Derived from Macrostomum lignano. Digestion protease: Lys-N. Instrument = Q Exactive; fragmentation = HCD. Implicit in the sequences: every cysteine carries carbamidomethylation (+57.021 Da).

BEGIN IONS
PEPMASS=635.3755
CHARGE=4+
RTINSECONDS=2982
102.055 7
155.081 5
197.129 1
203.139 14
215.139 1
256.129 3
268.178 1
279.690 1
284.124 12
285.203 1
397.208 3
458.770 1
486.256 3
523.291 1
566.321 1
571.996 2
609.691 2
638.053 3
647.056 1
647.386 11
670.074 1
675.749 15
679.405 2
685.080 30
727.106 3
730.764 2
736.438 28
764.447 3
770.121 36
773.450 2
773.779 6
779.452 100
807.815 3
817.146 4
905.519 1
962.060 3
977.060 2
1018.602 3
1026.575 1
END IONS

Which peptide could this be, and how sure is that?
1. KRSTISSREIQTAVRLLLPGELA, 99%

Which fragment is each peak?
102.055 imm(E)
155.081 internal PG
197.129 internal TI-18
203.139 y2
215.139 internal TI
268.178 b2-17
284.124 internal PGE
285.203 b2
397.208 internal LPGE
458.770 b8^2+
486.256 y5
523.291 b9^2+
571.996 b15^3+
609.691 b16^3+
647.386 b17^3+
685.080 b18^3+
736.438 b20^3+
817.146 b22^3+
905.519 b16-17^2+
962.060 b17-17^2+
977.060 y18^2+
1018.602 b18-17^2+